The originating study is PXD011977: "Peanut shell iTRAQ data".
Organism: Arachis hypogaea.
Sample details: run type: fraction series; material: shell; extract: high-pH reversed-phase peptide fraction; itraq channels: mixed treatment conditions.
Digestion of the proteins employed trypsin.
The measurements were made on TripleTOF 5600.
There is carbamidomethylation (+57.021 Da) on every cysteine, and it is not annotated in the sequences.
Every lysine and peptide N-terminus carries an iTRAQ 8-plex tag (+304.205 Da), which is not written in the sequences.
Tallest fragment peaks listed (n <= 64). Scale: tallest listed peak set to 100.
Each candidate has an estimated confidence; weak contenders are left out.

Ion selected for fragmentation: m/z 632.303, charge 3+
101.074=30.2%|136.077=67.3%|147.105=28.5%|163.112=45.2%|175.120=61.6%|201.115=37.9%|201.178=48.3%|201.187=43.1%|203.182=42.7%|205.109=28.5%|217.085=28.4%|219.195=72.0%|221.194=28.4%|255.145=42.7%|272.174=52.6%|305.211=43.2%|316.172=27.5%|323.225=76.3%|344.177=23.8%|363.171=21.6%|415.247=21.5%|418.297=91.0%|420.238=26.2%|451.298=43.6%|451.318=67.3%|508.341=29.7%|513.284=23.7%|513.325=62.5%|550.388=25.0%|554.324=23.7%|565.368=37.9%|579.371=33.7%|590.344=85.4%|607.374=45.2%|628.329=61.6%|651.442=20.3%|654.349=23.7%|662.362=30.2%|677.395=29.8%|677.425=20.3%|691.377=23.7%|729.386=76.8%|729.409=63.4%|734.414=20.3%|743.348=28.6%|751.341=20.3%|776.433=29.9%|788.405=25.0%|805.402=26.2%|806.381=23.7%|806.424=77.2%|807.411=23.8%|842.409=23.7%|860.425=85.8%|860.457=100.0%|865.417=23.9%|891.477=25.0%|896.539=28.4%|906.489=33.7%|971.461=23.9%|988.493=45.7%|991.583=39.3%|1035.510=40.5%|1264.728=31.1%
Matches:
  LGDTDTQMTDQLPR | confident
Mods: only the fixed ones | Molecular formula: C71[13C]7H131N22[15N]O29S | Calculated mass: 1893.9409 Da | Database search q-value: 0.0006 | Residues whose order the peaks leave open: G2-D3, T4-D5, T9-L12
Annotated peaks: 175.120 = y1, 255.145 = y2-NH3, 272.174 = y2, 305.211 = tag ion, 418.297 = b1, 590.344 = b3, 729.386 = y6, 788.405 = b5-H2O, 806.424 = b5, 842.409 = y7-H2O, 860.425 = y7, 971.461 = y8-NH3, 988.493 = y8, 1035.510 = b7